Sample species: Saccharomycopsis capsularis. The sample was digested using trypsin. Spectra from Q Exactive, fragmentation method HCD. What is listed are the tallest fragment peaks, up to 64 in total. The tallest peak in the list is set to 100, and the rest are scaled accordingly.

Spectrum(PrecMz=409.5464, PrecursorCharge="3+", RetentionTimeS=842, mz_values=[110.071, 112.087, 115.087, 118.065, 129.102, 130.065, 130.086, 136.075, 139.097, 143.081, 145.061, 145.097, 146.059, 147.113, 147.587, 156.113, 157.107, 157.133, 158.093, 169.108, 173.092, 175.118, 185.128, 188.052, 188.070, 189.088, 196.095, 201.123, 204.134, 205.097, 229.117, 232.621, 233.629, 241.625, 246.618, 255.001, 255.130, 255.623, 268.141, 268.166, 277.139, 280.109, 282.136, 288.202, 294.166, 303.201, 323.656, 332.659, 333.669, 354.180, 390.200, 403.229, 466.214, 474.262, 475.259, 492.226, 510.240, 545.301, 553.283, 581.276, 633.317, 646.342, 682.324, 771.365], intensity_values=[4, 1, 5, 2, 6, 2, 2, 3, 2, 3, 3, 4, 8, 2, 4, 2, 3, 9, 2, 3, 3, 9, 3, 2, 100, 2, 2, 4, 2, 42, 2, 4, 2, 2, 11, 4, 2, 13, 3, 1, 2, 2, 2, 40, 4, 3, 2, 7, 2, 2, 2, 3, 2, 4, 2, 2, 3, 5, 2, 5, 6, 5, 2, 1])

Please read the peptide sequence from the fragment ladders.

Neutral mass 1225.617 Da (precursor m/z 409.5464, 3+).

Series: y; read from: C-terminus; start: water plus a proton (19.018):
y1 175.118: +156.100 = R
y2 288.202: +113.084 = L/I
y3 403.229: +115.027 = D
y4 474.262: +71.033 = A
y5 545.301: +71.039 = A
y6 646.342: +101.041 = T
Between the last y ion and the whole peptide (MH+): 580.28 = an unresolved gap

b ladder, read from the N-terminal end, beginning with a proton (1.007):
b2 294.166: +293.159 = a gap that may be H + R (this step gives no order)
b4 510.240: +216.074 = a gap that may be D + T, or E + S (this step gives no order)
b5 581.276: +71.036 = A
b6 682.324: +101.048 = T

These steps get as far as {293.159}{216.074}ATAADLR, leaving the gaps open. L is written for L/I.

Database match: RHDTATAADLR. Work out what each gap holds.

293.159 = RH (calculated 293.160)
216.074 = DT (calculated 216.075)
Peptide mass: 1225.616 Da (calculated).

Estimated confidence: 99%
Peak assignments: 175.118 y1, 288.202 y2, 403.229 y3, 474.262 y4, 545.301 y5, 646.342 y6, 294.166 b2, 147.587 b2^2+, 205.097 b3^2+, 510.240 b4, 255.623 b4^2+, 581.276 b5, 682.324 b6, 157.107 y1-H2O, 158.093 y1-NH3, 277.139 b2-NH3, 196.095 b3-H2O^2+, 492.226 b4-H2O, 246.618 b4-H2O^2+, 282.136 b5-H2O^2+, 332.659 b6-H2O^2+, 553.283 a5, 115.087 internal-AA-CO, 143.081 internal-AA, 145.097 internal-TA-CO, 173.092 internal-TA, 201.123 internal-DL-CO, 229.117 internal-DL, 110.071 imm H, 112.087 imm R-NH3